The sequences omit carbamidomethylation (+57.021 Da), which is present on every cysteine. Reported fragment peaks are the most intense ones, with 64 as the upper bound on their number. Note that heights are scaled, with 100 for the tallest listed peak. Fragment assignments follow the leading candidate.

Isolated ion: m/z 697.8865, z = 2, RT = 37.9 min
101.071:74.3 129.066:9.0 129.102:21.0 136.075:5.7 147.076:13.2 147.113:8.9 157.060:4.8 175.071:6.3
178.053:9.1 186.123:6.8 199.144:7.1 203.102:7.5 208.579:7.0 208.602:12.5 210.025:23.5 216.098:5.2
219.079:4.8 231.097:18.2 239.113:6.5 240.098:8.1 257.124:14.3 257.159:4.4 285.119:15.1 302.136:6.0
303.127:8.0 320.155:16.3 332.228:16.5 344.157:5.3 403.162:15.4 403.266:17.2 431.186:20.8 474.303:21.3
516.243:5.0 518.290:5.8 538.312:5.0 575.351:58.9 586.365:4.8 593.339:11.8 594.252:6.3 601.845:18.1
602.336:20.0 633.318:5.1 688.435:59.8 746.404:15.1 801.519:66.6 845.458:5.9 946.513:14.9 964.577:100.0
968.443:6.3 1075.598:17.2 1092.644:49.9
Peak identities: y1 at 147.113, y3 at 332.228, y4 at 403.266, y5 at 474.303, y6 at 575.351, y7 at 688.435, y8 at 801.519, y9 at 964.577, y10 at 1092.644, b2 at 175.071, b3 at 303.127, b4 at 431.186, b5 at 594.252, y1-H2O at 129.102, y10-NH3^2 at 538.312, y11-H2O^2 at 601.845, y11-NH3^2 at 602.336, b2-H2O at 157.060, b3-H2O at 285.119, a2 at 147.076, int(AG) at 129.066, int(GK) at 186.123, int(SQ) at 216.098, int(QQ) at 257.124, int(AGK) at 257.159, int(SQQ) at 344.157, imm. Q at 101.071, imm. Y at 136.075
ID: SSQQYLITAAGKK [0.99]
Chemical formula: C61H103N17O20 | Calculated mass: 1393.7565 Da | Precursor mass error: +1.4 ppm | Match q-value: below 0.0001 | Protein: PadR family transcriptional regulator (RAM_06340, A0A9R0NSF9) | Residues: 66-78 | Species: Amycolatopsis mediterranei

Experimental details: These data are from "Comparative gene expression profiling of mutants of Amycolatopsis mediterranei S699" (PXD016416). Species of origin: Amycolatopsis mediterranei S699. Conditions of this sample: material: cells. Proteins were proteolysed with trypsin. Instrument of acquisition: Q Exactive.